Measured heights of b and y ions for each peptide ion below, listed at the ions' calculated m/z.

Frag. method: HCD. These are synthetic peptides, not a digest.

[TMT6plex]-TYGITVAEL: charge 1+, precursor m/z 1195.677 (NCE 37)
331.218|0.48 = b1
494.281|0.30 = b2
551.303|1.00 = b3
664.387|0.56 = b4
765.434|0.57 = b5
864.503|0.17 = b6
935.540|0.11 = b7
1064.583|0.05 = b8

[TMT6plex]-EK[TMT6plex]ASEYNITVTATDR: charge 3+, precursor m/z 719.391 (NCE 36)
175.119|0.59 = y1
290.146|0.03 = y2
358.739|0.06 = b2++
359.213|0.07 = b1
391.194|0.04 = y3
394.258|0.08 = b3++
437.774|0.13 = b4++
462.231|0.08 = y4
502.295|0.47 = b5++
563.278|0.22 = y5
583.827|0.28 = b6++
640.848|1.00 = b7++
662.347|0.19 = y6
697.390|0.30 = b8++
716.471|0.02 = b2
747.914|0.23 = b9++
763.394|0.45 = y7
787.508|0.02 = b3
797.448|0.04 = b10++
847.972|0.03 = b11++
874.540|0.02 = b4
876.479|0.14 = y8
899.481|0.05 = y14++
990.521|0.14 = y9
991.528|0.18 = b14++
1003.582|0.07 = b5
1153.585|0.10 = y10
1166.646|0.02 = b6
1280.689|0.07 = b7
1369.659|0.04 = y12
1393.773|0.01 = b8
1440.697|0.03 = y13

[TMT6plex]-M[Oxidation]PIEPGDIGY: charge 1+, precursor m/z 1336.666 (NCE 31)
239.103|0.01 = y2
352.187|0.02 = y3
377.206|0.67 = b1
467.214|0.01 = y4
474.258|0.06 = b2
524.235|0.01 = y5
587.342|0.26 = b3
621.288|1.00 = y6
716.385|0.76 = b4
750.330|0.10 = y7
813.438|0.02 = b5
870.459|0.02 = b6
960.467|0.31 = y9
985.486|0.28 = b7
1098.570|0.06 = b8
1155.592|0.03 = b9

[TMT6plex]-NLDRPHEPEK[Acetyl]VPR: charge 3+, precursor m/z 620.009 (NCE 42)
175.119|0.47 = y1
272.172|0.42 = y2
344.213|0.23 = b1
364.716|0.13 = b4++
371.240|0.07 = y3
384.224|0.05 = y6++
457.297|0.20 = b2
481.772|0.09 = b6++
517.275|0.04 = y8++
541.346|0.29 = y4
546.293|0.22 = b7++
572.324|0.47 = b3
643.852|0.25 = y10++
659.341|0.31 = b9++
670.388|0.06 = y5
728.425|0.04 = b4
744.394|0.20 = b10++
757.907|0.06 = y12++
767.441|1.00 = y6
842.454|0.08 = b12++
896.484|0.15 = y7
1130.595|0.17 = y9

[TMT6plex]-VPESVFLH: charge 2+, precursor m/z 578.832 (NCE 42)
156.077|1.00 = y1
269.161|0.11 = y2
329.239|0.55 = b1
416.229|0.04 = y3
555.334|0.13 = b3
642.366|0.40 = b4
741.434|0.26 = b5
888.503|0.11 = b6
1001.587|0.04 = b7

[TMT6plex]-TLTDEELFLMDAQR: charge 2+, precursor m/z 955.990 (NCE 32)
175.119|0.31 = y1
303.178|0.05 = y2
331.218|0.39 = b1
374.215|1.00 = y3
444.302|0.24 = b2
489.242|0.09 = y4
545.350|0.12 = b3
620.282|0.09 = y5
660.377|0.55 = b4
733.366|0.10 = y6
789.419|0.14 = b5
880.435|0.13 = y7
918.462|0.40 = b6
993.519|0.15 = y8
1031.546|0.34 = b7
1122.561|0.10 = y9
1178.614|0.25 = b8
1251.604|0.34 = y10
1291.698|0.14 = b9
1366.631|0.11 = y11
1422.739|0.05 = b10
1467.678|0.16 = y12
1537.766|0.20 = b11
1580.762|0.12 = y13
1608.803|0.02 = b12
1736.861|0.05 = b13

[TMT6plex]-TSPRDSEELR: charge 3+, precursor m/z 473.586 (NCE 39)
175.119|0.61 = y1
288.203|0.99 = y2
331.218|0.12 = b1
336.206|0.15 = b4++
393.719|0.22 = b5++
417.246|0.21 = y3
418.250|0.58 = b2
437.235|0.07 = b6++
501.254|0.11 = y8++
501.756|0.46 = b7++
544.770|0.10 = y9++
546.288|0.10 = y4
566.278|1.00 = b8++
622.820|0.15 = b9++
633.320|0.29 = y5
748.347|0.18 = y6
1131.548|0.01 = b8

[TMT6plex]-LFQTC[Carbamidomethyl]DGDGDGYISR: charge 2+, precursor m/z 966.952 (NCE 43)
175.119|0.50 = y1
262.151|0.14 = y2
343.254|0.80 = b1
375.235|0.07 = y3
490.323|0.33 = b2
538.298|0.05 = y4
595.320|1.00 = y5
618.381|0.23 = b3
710.347|0.02 = y6
719.429|0.07 = b4
767.368|0.36 = y7
879.460|0.02 = b5
882.395|0.01 = y8
939.417|0.16 = y9
994.487|0.06 = b6
1054.444|0.01 = y10
1166.535|0.02 = b8
1338.583|0.02 = b10